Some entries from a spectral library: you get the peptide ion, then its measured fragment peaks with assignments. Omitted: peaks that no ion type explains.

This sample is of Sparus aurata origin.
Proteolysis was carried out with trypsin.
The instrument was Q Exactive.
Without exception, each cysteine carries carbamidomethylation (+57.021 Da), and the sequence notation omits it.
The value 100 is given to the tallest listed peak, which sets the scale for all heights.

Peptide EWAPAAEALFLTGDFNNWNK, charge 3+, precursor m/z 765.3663
159.091 37 (Imm-W)
169.097 45 (internal-AP)
201.087 19 (internal-AE)
240.134 54 (internal-APA)
261.156 45 (y2)
272.124 30 (internal-AAE)
274.102 21 (internal-TGD)
288.134 46 (a2)
298.118 70 (b2-H2O)
316.129 27 (b2)
369.155 23 (b3-H2O)
369.176 100 (internal-PAAE)
440.213 95 (internal-PAAEA)
447.235 35 (y3)
537.244 25 (b5-H2O)
553.298 46 (internal-PAAEAL)
561.278 24 (y4)
608.282 17 (b6-H2O)
626.291 23 (b6)
675.319 22 (y5)
737.324 21 (b7-H2O)
755.335 33 (b7)
808.359 23 (b8-H2O)
822.387 35 (y6)
826.370 56 (b8)
937.413 33 (y7)
939.455 34 (b9)
994.437 98 (y8)
1078.465 17 (y9-NH3)
1095.484 100 (y9)
1208.571 34 (y10)
1355.635 24 (y11)
Probability: 99%

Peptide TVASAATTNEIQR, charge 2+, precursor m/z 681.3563
101.071 11 (Imm-Q)
159.076 15 (internal-AS)
173.128 100 (a2)
175.118 18 (y1)
201.123 64 (b2)
230.113 11 (internal-ASA)
258.145 10 (internal-VAS)
272.159 16 (b3)
303.176 14 (y2)
341.179 11 (b4-H2O)
412.218 10 (b5-H2O)
760.393 23 (y6)
861.442 45 (y7)
932.480 51 (y8)
1003.510 29 (y9)
1090.540 25 (y10)
1161.579 46 (y11)
Probability: 99%